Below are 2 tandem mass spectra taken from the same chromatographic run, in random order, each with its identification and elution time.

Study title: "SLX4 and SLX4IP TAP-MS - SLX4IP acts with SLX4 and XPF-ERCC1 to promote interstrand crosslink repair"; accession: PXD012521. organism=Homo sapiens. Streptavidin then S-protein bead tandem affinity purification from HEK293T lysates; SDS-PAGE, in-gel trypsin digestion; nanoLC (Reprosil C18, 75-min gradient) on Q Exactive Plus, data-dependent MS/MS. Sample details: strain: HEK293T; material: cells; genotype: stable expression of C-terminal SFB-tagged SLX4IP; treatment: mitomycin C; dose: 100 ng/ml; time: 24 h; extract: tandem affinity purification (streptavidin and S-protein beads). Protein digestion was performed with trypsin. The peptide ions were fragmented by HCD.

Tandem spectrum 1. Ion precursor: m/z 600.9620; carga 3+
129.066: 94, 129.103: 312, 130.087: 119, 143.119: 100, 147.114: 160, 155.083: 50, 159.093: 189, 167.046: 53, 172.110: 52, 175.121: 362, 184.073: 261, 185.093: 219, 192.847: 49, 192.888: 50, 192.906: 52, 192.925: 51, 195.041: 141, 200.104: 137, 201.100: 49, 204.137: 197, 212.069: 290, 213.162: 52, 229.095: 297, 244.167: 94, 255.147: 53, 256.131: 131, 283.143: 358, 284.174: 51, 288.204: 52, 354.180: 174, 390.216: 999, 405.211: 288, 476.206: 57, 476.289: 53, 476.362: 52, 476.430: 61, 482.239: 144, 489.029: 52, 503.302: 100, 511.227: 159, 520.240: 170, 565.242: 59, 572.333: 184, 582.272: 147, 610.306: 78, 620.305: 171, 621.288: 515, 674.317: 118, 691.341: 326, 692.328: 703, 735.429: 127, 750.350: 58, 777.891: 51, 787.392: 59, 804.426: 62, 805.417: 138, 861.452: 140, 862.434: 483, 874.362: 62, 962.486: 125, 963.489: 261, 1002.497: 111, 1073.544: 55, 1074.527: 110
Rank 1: NNPGQAQQTGLATN(+0.98)TER
Certainty: confident, 99%
Marked peaks: 175.12 (y1); 405.21 (y3); 520.24 (y4); 621.29 (y5); 692.33 (y6); 805.42 (y7); 862.43 (y8); 963.49 (y9); 482.24 (y9++); 610.31 (y11++); 229.10 (b2); 511.23 (b5); 582.27 (b6); 674.32 (y6-H2O); 787.39 (y7-H2O); 1073.54 (y10-H2O); 1074.53 (y10-NH3); 777.89 (y15-H2O++); 212.07 (b2-NH3); 565.24 (b6-NH3); 201.10 (a2); 155.08 (internal-PG); 172.11 (internal-QA-CO); 200.10 (internal-QA); 283.14 (internal-PGQ); 354.18 (internal-PGQA)
Recorded at 18.1 min

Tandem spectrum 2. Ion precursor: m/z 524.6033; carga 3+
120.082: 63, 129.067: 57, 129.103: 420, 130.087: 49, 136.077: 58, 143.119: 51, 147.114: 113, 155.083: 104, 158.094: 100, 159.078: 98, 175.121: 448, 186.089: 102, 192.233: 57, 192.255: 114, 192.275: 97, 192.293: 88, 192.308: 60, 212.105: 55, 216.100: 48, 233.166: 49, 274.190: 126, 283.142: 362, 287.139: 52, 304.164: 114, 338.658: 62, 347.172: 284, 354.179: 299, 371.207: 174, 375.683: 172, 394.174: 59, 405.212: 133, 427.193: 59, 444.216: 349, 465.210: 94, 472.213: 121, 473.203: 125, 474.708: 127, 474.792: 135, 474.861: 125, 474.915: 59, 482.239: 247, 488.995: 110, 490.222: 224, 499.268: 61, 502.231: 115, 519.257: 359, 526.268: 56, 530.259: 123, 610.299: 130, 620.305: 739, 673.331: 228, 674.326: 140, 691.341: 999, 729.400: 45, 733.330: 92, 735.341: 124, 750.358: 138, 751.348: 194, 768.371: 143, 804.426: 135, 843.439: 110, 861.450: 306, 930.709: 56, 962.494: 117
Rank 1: PGQAQQTGLATNTER
Certainty: confident, 99%
Marked peaks: 175.12 (y1); 304.16 (y2); 405.21 (y3); 519.26 (y4); 620.31 (y5); 691.34 (y6); 804.43 (y7); 861.45 (y8); 962.49 (y9); 155.08 (b2); 283.14 (b3); 354.18 (b4); 482.24 (b5); 610.30 (b6); 768.37 (b8); 158.09 (y1-NH3); 287.14 (y2-NH3); 502.23 (y4-NH3); 673.33 (y6-H2O); 843.44 (y8-H2O); 465.21 (b5-NH3); 750.36 (b8-H2O); 751.35 (b8-NH3); 159.08 (internal-TG); 186.09 (internal-GQ); 216.10 (internal-TN)
Recorded at 14.2 min